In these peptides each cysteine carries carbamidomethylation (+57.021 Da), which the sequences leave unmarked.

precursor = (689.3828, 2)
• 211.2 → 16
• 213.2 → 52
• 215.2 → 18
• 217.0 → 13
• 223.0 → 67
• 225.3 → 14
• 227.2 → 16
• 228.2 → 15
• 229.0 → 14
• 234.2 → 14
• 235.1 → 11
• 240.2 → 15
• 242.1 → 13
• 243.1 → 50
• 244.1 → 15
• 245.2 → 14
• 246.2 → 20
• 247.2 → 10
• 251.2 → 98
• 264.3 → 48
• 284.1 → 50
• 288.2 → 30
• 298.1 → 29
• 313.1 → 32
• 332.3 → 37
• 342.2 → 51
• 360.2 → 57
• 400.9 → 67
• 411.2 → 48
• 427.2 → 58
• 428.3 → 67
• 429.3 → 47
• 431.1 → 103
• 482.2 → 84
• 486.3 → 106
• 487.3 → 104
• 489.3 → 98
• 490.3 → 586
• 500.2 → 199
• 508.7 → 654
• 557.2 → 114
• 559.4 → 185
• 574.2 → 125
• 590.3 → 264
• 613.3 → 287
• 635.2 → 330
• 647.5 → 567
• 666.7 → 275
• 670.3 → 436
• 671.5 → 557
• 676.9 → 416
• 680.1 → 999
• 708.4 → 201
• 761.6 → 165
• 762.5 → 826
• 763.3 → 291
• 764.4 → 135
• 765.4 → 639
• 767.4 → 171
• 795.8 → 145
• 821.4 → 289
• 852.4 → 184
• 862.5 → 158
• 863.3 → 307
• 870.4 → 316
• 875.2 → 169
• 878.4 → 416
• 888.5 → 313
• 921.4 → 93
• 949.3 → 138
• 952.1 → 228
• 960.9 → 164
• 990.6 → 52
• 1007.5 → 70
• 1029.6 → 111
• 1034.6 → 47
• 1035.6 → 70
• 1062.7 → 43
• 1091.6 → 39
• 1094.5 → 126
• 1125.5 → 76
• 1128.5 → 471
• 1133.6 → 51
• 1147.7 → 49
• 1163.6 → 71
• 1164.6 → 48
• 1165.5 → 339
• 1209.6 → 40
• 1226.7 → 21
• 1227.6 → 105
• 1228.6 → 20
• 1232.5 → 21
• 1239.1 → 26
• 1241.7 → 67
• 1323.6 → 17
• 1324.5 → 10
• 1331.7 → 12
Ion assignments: 264.3 y2, 490.3 y4, 708.4 y6, 765.4 y7, 878.4 y8, 1007.5 y9, 1094.5 y10, 1165.5 y11, 213.2 b2, 284.1 b3, 500.2 b5, 613.3 b6, 670.3 b7, 888.5 b9, 1227.6 b12, 246.2 y2-H2O, 1147.7 y11-H2O, 482.2 b5-H2O, 870.4 b9-H2O, 1209.6 b12-H2O, 680.1 p-H2O^2, 1228.6 b12 isotope
Peptide: VIASELGSMPELK(+4) - very high, 99%
Modifications: a SILAC label on K13 | Elemental formula: C60H100[2H]4N14O20S | Theoretical neutral mass: 1376.7523 Da | Mass error: -0.9 ppm | Intensity explained: 36% | Backbone bonds with an ion: 9 of 12 | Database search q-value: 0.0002 | Protein match: Leucine--tRNA ligase, cytoplasmic (LARS1, Q9P2J5) | Location: 971-983 | Order not shown by the fragments: V1-I2, S8-M9, P10-E11

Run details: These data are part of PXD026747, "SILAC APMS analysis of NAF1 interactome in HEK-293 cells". The material is from Homo sapiens. Sample conditions: strain: Flp-In T-REx 293; material: cells; time: 3 h induction. Enzymatic digestion was performed using trypsin. Recorded on LTQ Orbitrap Elite. MS2 resolution: low (0.5 m/z tolerance).